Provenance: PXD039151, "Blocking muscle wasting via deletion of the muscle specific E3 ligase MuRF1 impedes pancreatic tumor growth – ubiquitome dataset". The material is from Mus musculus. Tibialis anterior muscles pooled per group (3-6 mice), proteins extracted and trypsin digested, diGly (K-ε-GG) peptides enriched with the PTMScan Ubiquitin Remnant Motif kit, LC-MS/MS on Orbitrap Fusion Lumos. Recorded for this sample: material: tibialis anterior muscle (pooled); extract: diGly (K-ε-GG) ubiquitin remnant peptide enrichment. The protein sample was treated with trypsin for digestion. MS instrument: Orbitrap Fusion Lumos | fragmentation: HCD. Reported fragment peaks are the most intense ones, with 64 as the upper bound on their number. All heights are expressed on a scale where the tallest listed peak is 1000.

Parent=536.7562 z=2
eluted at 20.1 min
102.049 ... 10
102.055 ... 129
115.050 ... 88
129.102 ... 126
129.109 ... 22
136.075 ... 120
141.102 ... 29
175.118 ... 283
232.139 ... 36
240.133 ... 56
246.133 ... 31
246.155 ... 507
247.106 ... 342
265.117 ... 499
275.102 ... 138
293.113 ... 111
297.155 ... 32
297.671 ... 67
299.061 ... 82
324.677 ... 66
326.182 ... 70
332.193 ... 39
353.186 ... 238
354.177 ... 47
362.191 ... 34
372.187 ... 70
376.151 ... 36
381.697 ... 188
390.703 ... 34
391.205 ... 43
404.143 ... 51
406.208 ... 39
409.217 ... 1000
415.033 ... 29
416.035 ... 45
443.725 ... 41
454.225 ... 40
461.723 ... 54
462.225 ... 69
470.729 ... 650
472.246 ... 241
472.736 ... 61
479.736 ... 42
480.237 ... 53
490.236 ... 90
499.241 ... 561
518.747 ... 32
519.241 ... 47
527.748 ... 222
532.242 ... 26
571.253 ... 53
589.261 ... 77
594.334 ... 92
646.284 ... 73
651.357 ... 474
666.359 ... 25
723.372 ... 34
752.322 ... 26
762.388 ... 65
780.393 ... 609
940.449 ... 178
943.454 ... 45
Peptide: EYEK(gg)YAR - secure
Mods: a diglycine remnant of ubiquitin on K4
Monoisotopic mass: 1071.4985 Da
Explained intensity: 55%
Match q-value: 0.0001
Organism: Mus musculus
Measured neutral mass: 1071.498 Da
Residues whose order the peaks leave open: none
Explained peaks: y1 (175.118); y2 (246.155); y3 (409.217); y4 (651.357); y4++ (326.182); y5 (780.393); y5++ (390.703); y6 (943.454); b2 (293.113); y3-H2O (391.205); y5-H2O (762.388); y5-H2O++ (381.697); b2-H2O (275.102); b3-H2O (404.143); b4-H2O (646.284); a1 (102.055); a2 (265.117); precursor-H2O++ (527.748); int EK(gg)-H2O (354.177); int EK(gg) (372.187); int K(gg)Y (406.208); Y immonium (136.075)